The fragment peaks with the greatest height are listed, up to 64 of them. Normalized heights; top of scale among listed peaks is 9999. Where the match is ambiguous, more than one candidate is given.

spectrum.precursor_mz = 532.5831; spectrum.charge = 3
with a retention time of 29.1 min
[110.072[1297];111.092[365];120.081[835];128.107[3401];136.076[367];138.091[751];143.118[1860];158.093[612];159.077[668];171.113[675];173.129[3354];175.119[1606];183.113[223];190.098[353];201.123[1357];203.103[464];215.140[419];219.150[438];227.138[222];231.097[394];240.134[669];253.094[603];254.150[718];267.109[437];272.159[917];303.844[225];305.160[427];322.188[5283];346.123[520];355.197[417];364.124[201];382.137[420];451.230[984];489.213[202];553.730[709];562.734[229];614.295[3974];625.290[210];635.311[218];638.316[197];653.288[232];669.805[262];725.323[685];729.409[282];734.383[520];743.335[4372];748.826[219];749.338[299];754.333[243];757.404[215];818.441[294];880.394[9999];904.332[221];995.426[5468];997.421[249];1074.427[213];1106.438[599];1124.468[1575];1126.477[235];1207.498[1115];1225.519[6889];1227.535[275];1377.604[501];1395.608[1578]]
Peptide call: VTGLTEDHEYEFR, 0.99
Mods: none
Molecular formula: C70H102N18O25
Calculated mass: 1594.7264 Da
Precursor error: +0.7 ppm
Explained intensity: 86%
Bonds covered: 12 of 12
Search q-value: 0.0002
Organism: Mus musculus
Neutral mass: 1594.727 Da
Order taken from the database: none
Peak annotations: 110.072 immonium H, 120.081 immonium F, 136.076 immonium Y, 143.118 internal-GL-28, 158.093 y1-17, 159.077 internal-TG, 171.113 internal-GL, 173.129 a2, 175.119 y1, 183.113 b2-18, 201.123 b2, 203.103 internal-TE-28, 215.140 internal-LT, 231.097 internal-TE, 240.134 b3-18, 253.094 internal-DH, 254.150 internal-TGL-18, 267.109 internal-HE, 272.159 internal-TGL, 305.160 y2-17, 322.188 y2, 346.123 internal-TED, 364.124 internal-EDH-18, 382.137 internal-EDH, 451.230 y3, 489.213 y7-18^2, 553.730 y8-18^2, 562.734 y8^2, 614.295 y4, 669.805 y10^2, 725.323 y5-18, 743.335 y5, 748.826 y12^2, 880.394 y6, 995.426 y7, 1106.438 y8-18, 1124.468 y8, 1207.498 y9-18, 1225.519 y9, 1377.604 y11-18, 1395.608 y11

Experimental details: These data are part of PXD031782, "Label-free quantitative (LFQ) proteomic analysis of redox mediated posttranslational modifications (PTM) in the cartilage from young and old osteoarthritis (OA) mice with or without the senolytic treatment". The biological source of the sample is Mus musculus. Cartilage digested with hyaluronidase and collagenase, sequential 1 M NaCl then guanidine HCl extraction, SDS-PAGE and trypsin digestion; label-free LC-MS/MS on Q Exactive HF with open search for oxidative PTMs. The proteins were cleaved with trypsin. MS/MS acquired on Q Exactive HF.